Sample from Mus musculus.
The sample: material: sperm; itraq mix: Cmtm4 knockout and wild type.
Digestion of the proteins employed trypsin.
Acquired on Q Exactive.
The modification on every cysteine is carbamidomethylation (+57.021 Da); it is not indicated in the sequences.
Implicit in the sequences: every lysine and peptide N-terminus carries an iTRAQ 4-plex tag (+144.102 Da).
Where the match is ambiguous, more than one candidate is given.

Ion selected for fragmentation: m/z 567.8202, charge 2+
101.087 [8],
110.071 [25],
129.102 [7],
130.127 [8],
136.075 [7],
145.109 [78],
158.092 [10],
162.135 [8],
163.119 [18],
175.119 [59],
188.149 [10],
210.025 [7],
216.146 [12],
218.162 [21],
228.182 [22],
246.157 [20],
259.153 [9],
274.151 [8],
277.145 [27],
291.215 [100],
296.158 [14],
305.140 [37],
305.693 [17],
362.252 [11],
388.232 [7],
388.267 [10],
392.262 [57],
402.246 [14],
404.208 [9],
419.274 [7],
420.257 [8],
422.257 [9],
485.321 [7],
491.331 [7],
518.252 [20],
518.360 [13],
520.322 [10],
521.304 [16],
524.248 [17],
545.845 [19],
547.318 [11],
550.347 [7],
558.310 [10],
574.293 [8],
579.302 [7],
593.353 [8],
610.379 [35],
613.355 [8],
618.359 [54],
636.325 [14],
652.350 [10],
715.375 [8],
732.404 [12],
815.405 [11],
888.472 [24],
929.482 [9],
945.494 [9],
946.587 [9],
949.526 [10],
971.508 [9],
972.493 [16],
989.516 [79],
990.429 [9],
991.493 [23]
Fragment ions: 291.22 y1 | 420.26 y2 | 521.30 y3 | 259.15 b1 | 402.25 y2-H2O | 145.11 intact tag
Peptide: NQNLTEK
Confidence: 90%
Mods: only the fixed ones
Formula: C42[13C]6H83N13[15N]2O16
Explained intensity: 19%
Bond coverage: 4 of 6
Protein match: Early endosome antigen 1 (Eea1, Q8BL66)
Order not shown by the fragments: Q2-L4